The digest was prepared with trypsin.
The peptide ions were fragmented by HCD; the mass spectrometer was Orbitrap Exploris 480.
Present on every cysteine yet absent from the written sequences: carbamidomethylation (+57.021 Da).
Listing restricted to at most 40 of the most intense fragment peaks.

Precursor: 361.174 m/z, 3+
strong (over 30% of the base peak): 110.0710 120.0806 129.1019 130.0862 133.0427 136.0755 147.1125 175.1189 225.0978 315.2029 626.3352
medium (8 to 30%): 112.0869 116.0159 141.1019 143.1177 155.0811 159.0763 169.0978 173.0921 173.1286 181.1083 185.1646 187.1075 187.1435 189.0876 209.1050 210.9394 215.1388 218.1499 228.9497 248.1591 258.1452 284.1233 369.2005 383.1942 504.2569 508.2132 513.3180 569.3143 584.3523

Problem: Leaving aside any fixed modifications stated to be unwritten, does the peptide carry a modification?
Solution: No.

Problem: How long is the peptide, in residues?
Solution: Residue count: 10.

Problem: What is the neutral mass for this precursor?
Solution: Applying (m/z − 1.00728) × 3 yields 1080.500 Da.

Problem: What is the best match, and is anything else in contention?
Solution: SHPGEVCPAK (prob. 99%)

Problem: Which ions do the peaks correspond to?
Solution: 110.07 (Imm-H); 129.10 (y1-H2O); 130.09 (y1-NH3); 133.04 (Imm-C(cam)); 147.11 (y1); 218.15 (y2); 225.10 (b2); 284.12 (int. PGE); 315.20 (y3); 383.19 (int. PGEV); 508.21 (b5)

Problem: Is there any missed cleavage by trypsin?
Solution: No site was missed.

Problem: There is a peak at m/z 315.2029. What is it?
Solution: The peak at m/z 315.2029 belongs to y3, i.e. the last 3 residues (PAK), charge 1+.

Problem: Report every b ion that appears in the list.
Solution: b2 and b5.